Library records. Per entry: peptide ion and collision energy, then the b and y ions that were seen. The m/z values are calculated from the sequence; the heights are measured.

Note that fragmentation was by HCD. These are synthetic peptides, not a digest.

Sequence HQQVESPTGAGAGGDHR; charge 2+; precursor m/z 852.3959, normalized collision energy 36
[175.119] 0.168 y_1, [266.125] 0.410 b_2, [312.178] 1.000 y_2, [394.183] 0.147 b_3, [493.252] 0.085 b_4
[622.294] 0.079 b_5, [669.306] 0.081 y_7, [797.365] 0.063 y_9, [995.465] 0.263 y_11, [1082.497] 0.228 y_12
[1211.540] 0.160 y_13, [1310.608] 0.157 y_14, [1438.667] 0.168 y_15, [1566.725] 0.053 y_16

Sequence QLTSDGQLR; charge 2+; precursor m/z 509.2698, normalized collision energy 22
[175.119] 0.174 y_1, [242.150] 0.523 b_2, [288.203] 0.207 y_2, [294.659] 0.005 y_5(2+), [338.175] 0.073 y_6(2+)
[343.198] 0.093 b_3, [388.698] 0.744 y_7(2+), [416.262] 0.063 y_3, [430.230] 0.012 b_4, [445.241] 0.033 y_8(2+)
[473.283] 0.717 y_4, [545.257] 0.025 b_5, [588.310] 0.515 y_5, [602.278] 0.021 b_6, [675.342] 0.715 y_6
[730.337] 0.005 b_7, [776.390] 1.000 y_7, [843.421] 0.006 b_8, [889.474] 0.054 y_8

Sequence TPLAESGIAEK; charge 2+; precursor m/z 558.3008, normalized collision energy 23
[147.113] 0.068 y_1, [199.108] 0.281 b_2, [276.155] 0.059 y_2, [312.192] 0.291 b_3, [347.193] 0.089 y_3
[383.229] 0.204 b_4, [459.251] 0.253 y_9(2+), [507.777] 1.000 y_10(2+), [512.271] 0.115 b_5, [517.298] 0.080 y_5
[599.304] 0.017 b_6, [604.330] 0.206 y_6, [733.373] 0.478 y_7, [769.409] 0.061 b_8, [804.410] 0.647 y_8
[840.446] 0.048 b_9, [917.494] 0.461 y_9, [969.489] 0.049 b_10, [1014.547] 0.025 y_10

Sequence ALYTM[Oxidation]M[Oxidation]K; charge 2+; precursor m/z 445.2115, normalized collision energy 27
[147.113] 0.423 y_1, [185.128] 0.464 b_2, [294.148] 0.182 y_2, [353.151] 0.407 y_5(2+), [441.184] 0.218 y_3
[705.295] 1.000 y_5

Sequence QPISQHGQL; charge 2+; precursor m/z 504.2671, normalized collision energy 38
[132.102] 0.353 y_1, [226.119] 0.022 b_2, [260.160] 0.108 y_2, [317.182] 0.049 y_3, [339.203] 0.043 b_3
[374.690] 0.316 b_7(2+), [426.235] 0.065 b_4, [438.720] 0.192 b_8(2+), [440.238] 0.026 y_8(2+), [454.241] 1.000 y_4
[582.299] 0.044 y_5, [669.331] 0.836 y_6, [748.374] 0.323 b_7, [782.416] 0.295 y_7, [876.432] 0.037 b_8
[879.468] 0.046 y_8

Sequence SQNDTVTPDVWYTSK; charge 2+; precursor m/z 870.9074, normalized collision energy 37
[147.113] 0.129 y_1, [216.098] 1.000 b_2, [234.145] 0.315 y_2, [330.141] 0.099 b_3, [335.193] 0.505 y_3
[445.168] 0.182 b_4, [498.245] 0.805 y_8(2+), [498.256] 0.805 y_4, [546.215] 0.085 b_5, [645.284] 0.025 b_6
[684.335] 0.632 y_5, [763.362] 0.065 y_13(2+), [783.404] 0.347 y_6, [898.430] 0.083 y_7, [995.483] 0.838 y_8
[1096.531] 0.488 y_9, [1195.599] 0.124 y_10, [1296.647] 0.062 y_11

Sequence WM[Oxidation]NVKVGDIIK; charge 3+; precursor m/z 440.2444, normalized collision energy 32
[147.113] 1.000 y_1, [187.144] 0.025 y_3(2+), [260.197] 0.419 y_2, [322.703] 0.029 y_6(2+), [334.122] 0.228 b_2
[373.281] 0.247 y_3, [386.750] 0.083 y_7(2+), [436.284] 0.047 y_8(2+), [448.165] 0.118 b_3, [473.726] 0.097 b_8(2+)
[488.308] 0.067 y_4, [493.306] 0.105 y_9(2+), [545.329] 0.714 y_5, [547.233] 0.110 b_4, [566.823] 0.480 y_10(2+)
[586.810] 0.009 b_10(2+), [644.398] 0.692 y_6, [675.328] 0.010 b_5, [772.493] 0.286 y_7, [774.397] 0.012 b_6
[871.561] 0.074 y_8, [946.445] 0.065 b_8, [985.604] 0.014 y_9

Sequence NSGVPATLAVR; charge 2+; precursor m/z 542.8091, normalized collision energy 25
[175.119] 0.006 y_1, [202.082] 0.137 b_2, [259.104] 0.309 b_3, [274.187] 0.002 y_2, [345.224] 0.005 y_3
[358.172] 0.226 b_4, [364.227] 0.101 y_7(2+), [413.761] 0.007 y_8(2+), [455.225] 0.002 b_5, [458.309] 0.003 y_4
[485.788] 0.002 y_10(2+), [526.262] 0.001 b_6, [559.356] 0.010 y_5, [630.393] 0.010 y_6, [727.446] 1.000 y_7
[740.394] 0.003 b_8, [811.431] 0.001 b_9, [826.515] 0.018 y_8, [883.536] 0.063 y_9, [910.499] 0.001 b_10
[970.568] 0.004 y_10

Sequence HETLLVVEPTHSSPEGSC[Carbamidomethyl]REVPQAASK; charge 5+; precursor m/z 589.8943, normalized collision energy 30
[147.113] 0.150 y_1, [234.145] 0.104 y_2, [267.109] 0.124 b_2, [301.169] 0.047 y_6(2+), [305.182] 0.043 y_3
[329.186] 0.058 y_9(3+), [376.219] 0.067 y_4, [481.241] 0.302 b_4, [505.912] 0.093 y_14(3+), [573.290] 0.057 y_10(2+)
[594.325] 0.504 b_5, [601.330] 0.090 y_6, [609.620] 0.243 y_17(3+), [643.302] 0.139 y_18(3+), [645.317] 0.173 y_12(2+)
[675.653] 1.000 y_19(3+), [693.393] 0.294 b_6, [718.668] 0.140 y_20(3+), [749.355] 0.096 b_20(3+), [751.690] 0.288 y_21(3+)
[758.365] 0.183 y_14(2+), [782.378] 0.074 b_21(3+), [784.713] 0.109 y_22(3+), [801.881] 0.112 y_15(2+), [845.397] 0.174 y_16(2+)
[913.926] 0.117 y_17(2+), [1012.976] 0.092 y_19(2+)

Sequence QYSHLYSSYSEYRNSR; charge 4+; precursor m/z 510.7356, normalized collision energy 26
[175.119] 0.009 y_1, [258.614] 0.005 b_4(2+), [292.129] 0.006 b_2, [304.483] 0.007 y_7(3+), [315.156] 0.008 b_5(2+)
[348.183] 0.186 y_5(2+), [358.837] 0.029 y_8(3+), [376.194] 0.008 y_3, [387.848] 0.013 y_9(3+), [412.704] 0.043 y_6(2+)
[416.858] 0.007 y_10(3+), [456.220] 0.407 y_7(2+), [471.213] 0.049 y_11(3+), [508.907] 0.006 y_12(3+), [516.220] 0.040 b_4
[537.752] 0.412 y_8(2+), [554.594] 0.065 y_13(3+), [581.268] 0.509 y_9(2+), [583.604] 0.185 y_14(3+), [624.784] 1.000 y_10(2+)
[637.959] 0.099 y_15(3+), [706.315] 0.533 y_11(2+), [762.857] 0.147 y_12(2+)

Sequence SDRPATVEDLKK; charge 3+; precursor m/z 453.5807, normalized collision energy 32
[147.113] 0.164 y_1, [180.087] 0.018 b_3(2+), [194.650] 0.048 y_3(2+), [203.066] 0.043 b_2, [228.614] 0.010 b_4(2+)
[252.163] 0.038 y_4(2+), [264.132] 0.045 b_5(2+), [275.208] 0.260 y_2, [314.656] 0.136 b_6(2+), [316.684] 0.032 y_5(2+)
[359.167] 0.248 b_3, [364.190] 0.017 b_7(2+), [366.219] 0.071 y_6(2+), [388.292] 0.288 y_3, [416.742] 0.016 y_7(2+)
[428.712] 0.009 b_8(2+), [456.220] 0.019 b_4, [500.787] 0.010 y_9(2+), [503.319] 0.332 y_4, [527.257] 0.524 b_5
[578.838] 0.052 y_10(2+), [606.815] 0.007 b_11(2+), [628.305] 1.000 b_6, [632.361] 0.748 y_5, [636.351] 0.068 y_11(2+)
[727.373] 0.190 b_7, [731.430] 0.211 y_6, [832.477] 0.043 y_7, [856.416] 0.023 b_8, [903.515] 0.011 y_8
[971.443] 0.089 b_9, [1000.567] 0.005 y_9, [1084.527] 0.014 b_10